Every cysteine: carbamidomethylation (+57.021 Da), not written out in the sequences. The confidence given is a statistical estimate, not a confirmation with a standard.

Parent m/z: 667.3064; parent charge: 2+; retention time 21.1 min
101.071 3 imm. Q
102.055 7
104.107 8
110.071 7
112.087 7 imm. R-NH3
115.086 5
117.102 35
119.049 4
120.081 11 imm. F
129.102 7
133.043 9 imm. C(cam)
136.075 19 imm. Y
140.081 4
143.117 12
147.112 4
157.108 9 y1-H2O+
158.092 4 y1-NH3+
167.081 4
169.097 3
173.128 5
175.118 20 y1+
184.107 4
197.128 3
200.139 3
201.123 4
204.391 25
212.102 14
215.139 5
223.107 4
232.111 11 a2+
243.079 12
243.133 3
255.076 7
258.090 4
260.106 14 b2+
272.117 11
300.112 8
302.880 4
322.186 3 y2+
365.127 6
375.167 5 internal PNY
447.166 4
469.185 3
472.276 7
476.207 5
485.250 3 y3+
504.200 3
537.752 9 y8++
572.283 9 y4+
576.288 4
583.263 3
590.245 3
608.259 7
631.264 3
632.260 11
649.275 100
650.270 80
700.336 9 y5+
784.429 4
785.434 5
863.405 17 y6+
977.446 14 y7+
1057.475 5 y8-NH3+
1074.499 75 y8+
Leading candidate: VCPNYQSYFR
P(correct): 0.99
Chemical formula: C60H84N16O17S
Calculated mass: 1332.5921 Da
Intensity explained: 36%
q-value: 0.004
Precursor neutral mass: 1332.598 Da

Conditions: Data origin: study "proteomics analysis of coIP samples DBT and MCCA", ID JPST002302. The sample is from Mus musculus. Co-immunoprecipitation proteomics from mouse hearts to examine interaction partners of BCKDH complex component DBT and of MCCA in wild type versus mitolnc-deficient mice. Specific antibody pull-downs are compared with IgG control pull-downs, with three biological replicates per group, each analysed as several runs. Sample conditions: treatment: anti-MCCA antibody pull-down. Proteolysis was carried out with trypsin. Precursors were fragmented using HCD; instrument: Q Exactive.